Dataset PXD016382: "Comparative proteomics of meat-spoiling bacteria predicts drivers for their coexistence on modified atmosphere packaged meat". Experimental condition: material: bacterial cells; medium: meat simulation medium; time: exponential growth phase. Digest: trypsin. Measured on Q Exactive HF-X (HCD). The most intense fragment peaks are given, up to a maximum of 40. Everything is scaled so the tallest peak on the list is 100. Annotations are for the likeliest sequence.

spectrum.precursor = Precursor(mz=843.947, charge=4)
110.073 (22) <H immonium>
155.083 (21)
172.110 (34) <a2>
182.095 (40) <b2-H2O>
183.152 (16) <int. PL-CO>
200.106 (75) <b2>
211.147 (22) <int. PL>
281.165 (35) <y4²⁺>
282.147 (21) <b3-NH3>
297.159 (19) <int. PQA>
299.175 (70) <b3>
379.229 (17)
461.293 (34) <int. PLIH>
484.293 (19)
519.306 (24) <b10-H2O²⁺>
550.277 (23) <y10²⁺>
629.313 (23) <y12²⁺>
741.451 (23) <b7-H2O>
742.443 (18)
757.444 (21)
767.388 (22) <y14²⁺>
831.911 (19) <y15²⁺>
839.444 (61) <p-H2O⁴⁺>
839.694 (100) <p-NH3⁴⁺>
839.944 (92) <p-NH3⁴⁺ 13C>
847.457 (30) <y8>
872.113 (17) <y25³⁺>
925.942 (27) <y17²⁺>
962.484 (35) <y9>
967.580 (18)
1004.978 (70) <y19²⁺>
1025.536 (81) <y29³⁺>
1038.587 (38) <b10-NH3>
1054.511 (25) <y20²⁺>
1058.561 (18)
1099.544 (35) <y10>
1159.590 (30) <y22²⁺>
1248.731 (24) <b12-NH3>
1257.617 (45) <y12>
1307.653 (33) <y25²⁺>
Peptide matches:
1) QAVPLIHPQAPLVGTGMEYISAHDSGAALIC[Carbamidomethyl]R [strong]
Modifications: carbamidomethylation on C31
Molecular formula: C148H238N42O44S2
Share of listed intensity explained: 91%
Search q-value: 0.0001
Neutral mass: 3371.759 Da
Residues whose order the peaks leave open: Q1-A2, P4-H7, P8-A10, P11-L12, G14-T15, G16-M17, Y19-I20, S21-A22, S25-A28, L29-R32